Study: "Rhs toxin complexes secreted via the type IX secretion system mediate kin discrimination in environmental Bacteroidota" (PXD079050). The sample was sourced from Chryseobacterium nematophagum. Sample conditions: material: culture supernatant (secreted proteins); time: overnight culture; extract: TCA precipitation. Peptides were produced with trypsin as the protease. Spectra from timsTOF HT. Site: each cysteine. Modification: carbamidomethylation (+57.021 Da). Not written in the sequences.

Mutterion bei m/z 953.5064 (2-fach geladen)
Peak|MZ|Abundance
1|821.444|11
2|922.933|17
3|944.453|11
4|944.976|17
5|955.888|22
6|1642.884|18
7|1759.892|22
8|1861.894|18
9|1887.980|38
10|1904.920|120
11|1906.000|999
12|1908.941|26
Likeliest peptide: TYYKDLQTDKYNLLK
Reliability: weak
Also possible: none
Measured neutral mass: 1904.998 Da
Explained peaks: y13^2 at 821.444 | precursor-NH3^2 at 944.976 | b14 at 1759.892 | precursor at 1906.000